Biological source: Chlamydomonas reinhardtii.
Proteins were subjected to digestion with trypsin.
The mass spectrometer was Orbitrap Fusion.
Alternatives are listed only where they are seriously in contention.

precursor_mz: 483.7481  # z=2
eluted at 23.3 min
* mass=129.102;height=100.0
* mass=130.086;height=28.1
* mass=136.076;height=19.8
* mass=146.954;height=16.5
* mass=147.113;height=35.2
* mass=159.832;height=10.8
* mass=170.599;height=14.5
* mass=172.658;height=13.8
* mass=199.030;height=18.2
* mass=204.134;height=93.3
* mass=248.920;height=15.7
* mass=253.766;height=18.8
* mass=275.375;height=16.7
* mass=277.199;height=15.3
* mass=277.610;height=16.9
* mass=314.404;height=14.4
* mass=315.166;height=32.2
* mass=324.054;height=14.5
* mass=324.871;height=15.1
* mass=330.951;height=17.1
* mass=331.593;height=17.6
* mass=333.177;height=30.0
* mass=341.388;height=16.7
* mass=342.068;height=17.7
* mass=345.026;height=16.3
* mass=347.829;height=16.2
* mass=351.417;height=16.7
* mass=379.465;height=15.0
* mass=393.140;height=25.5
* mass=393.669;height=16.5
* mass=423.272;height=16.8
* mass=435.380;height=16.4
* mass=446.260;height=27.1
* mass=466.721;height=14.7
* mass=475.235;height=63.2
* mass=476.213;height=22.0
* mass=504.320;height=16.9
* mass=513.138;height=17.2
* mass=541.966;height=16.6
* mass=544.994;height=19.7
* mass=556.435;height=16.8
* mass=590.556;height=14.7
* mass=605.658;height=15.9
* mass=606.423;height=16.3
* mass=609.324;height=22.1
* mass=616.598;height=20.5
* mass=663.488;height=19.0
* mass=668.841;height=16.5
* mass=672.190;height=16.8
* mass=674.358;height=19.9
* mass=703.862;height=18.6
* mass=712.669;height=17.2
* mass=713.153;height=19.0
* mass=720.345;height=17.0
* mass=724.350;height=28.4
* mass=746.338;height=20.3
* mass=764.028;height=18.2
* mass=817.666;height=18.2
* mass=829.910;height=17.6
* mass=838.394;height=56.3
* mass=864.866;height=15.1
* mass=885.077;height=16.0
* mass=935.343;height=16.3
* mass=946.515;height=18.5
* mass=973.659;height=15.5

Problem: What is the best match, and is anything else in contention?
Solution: KNDYLEGK, 99%

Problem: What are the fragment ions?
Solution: 129.102 y1-18; 130.086 y1-17; 136.076 imm(Y); 147.113 y1; 204.134 y2; 315.166 y3-18; 333.177 y3; 393.140 int. NDY; 446.260 y4; 475.235 precursor-17^2+; 609.324 y5; 724.350 y6; 746.338 b6-17; 838.394 y7